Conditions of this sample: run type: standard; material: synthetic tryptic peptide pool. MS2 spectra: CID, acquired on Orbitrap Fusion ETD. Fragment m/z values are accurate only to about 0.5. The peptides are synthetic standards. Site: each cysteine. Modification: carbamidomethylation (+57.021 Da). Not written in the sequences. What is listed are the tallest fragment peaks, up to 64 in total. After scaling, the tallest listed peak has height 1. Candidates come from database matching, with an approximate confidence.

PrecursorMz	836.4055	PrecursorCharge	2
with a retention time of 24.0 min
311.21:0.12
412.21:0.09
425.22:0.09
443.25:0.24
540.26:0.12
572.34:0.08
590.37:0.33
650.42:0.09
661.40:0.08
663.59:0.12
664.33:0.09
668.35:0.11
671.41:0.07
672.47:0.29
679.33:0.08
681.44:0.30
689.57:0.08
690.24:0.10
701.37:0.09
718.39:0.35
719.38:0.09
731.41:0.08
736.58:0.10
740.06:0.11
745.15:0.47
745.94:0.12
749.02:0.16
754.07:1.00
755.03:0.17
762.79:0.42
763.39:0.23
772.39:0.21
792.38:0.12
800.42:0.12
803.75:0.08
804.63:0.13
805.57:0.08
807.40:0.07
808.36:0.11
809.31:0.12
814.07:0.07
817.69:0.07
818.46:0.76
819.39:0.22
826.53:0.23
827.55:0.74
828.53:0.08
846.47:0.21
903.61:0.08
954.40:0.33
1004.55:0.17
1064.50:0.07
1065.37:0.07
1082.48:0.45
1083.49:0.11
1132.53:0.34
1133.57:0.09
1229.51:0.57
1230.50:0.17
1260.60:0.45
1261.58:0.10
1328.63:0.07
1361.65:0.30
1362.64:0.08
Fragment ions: 827.55 [p-H2O++], 1229.51 [y10+], 1260.60 [b11+], 1082.48 [y9+], 762.79 [b13++], 718.39 [b6+], 1132.53 [b10+], 954.40 [y8+], 590.37 [b5+], 1361.65 [b12+], 681.44 [b12++], 443.25 [b4+], 846.47 [b7+], 1004.55 [b9+], 1230.50 [y10+ M+1], 540.26 [y4+], 311.21 [y2+], 809.31 [y7-NH3+], 1083.49 [y9+ M+1], 668.35 [y5+], 808.36 [y7-H2O+], 1261.58 [b11+ M+1], 425.22 [b4-H2O+], 719.38 [b6+ M+1], 1133.57 [b10+ M+1], 412.21 [y3+], 701.37 [b6-NH3+], 572.34 [b5-H2O+], 1362.64 [b12+ M+1], 903.61 [b8+], 1064.50 [y9-H2O+], 1328.63 [y11+]
Plausible peptides: {"KNTVFQQGTQQTYE": 0.99}
Matched intensity: 55%; Backbone bonds with an ion: 11 of 13; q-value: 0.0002; Measured neutral mass: 1670.796 Da; Specificity: one end was not made by the enzyme